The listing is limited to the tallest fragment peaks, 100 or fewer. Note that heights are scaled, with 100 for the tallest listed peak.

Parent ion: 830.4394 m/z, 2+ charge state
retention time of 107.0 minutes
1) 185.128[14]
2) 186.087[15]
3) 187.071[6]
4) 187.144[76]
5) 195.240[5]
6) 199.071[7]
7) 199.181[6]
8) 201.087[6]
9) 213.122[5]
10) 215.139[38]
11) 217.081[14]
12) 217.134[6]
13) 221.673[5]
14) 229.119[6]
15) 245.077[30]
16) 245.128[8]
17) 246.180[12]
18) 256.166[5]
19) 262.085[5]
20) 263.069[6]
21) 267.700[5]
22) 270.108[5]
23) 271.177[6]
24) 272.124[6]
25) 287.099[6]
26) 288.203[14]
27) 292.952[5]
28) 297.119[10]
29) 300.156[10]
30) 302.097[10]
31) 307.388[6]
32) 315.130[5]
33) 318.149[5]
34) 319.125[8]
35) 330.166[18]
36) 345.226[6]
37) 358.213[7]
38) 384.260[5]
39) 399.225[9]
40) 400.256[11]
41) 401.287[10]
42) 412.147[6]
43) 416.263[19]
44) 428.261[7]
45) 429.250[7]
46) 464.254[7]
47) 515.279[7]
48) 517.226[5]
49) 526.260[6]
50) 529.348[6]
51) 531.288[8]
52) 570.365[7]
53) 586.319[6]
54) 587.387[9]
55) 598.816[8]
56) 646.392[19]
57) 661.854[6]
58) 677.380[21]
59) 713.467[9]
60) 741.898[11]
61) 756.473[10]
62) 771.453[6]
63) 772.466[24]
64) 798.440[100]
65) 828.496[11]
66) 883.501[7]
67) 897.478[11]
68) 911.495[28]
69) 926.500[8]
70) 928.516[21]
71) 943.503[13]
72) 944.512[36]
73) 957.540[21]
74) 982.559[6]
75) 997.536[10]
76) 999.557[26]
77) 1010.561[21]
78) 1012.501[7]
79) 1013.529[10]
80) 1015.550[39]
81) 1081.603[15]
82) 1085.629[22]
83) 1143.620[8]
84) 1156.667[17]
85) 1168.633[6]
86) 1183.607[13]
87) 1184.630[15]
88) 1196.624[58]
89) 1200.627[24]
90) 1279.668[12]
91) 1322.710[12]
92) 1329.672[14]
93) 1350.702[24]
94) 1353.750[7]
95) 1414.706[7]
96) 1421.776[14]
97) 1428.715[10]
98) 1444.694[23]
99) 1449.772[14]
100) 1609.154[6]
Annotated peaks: 246.180 is y2, 464.254 is y4, 185.128 is b2, 300.156 is b3, 399.225 is b4, 911.495 is b8, 1010.561 is b9, 1081.603 is b10, 1196.624 is b11, 598.816 is b11++, 1414.706 is b13, 400.256 is y4-CH4SO, 515.279 is y5-CH4SO, 586.319 is y6-CH4SO, 1279.668 is b12-CH4SO, 1350.702 is b13-CH4SO, 1449.772 is b14-CH4SO, 883.501 is a8, 1168.633 is a11, 798.440 is p-CH4SO++
Candidates:
- ALDVLRNEVADM[+15.9949]AVK [fairly high]
Molecular formula: C70H122N20O24S; Mass error: -1.1 ppm; Backbone bonds with an ion: 8 of 14; Protein match: ATP synthase subunit b (atpF, Q8KGE9); Protein positions: 130-144; Measured neutral mass: 1658.864 Da; Order not shown by the fragments: A1-L2, L5-E8, M12-A13, V14-K15
Apparently also in the isolation window: IEGGM[+15.9949]AKEDAILAAVR/2 at m/z 830.44, with 345.226 is y3, 416.263 is y4, 529.348 is y5, 713.467 is y7, 828.496 is y8, 957.540 is y9, 1085.629 is y10, 1156.667 is y11

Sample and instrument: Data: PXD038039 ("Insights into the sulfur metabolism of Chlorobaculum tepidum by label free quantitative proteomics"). Source organism: Chlorobaculum tepidum TLS. Sample conditions: material: whole cell lysate; time: 40 hours post incubation. Peptides were generated by digestion with trypsin. Tandem mass spectra were obtained by HCD.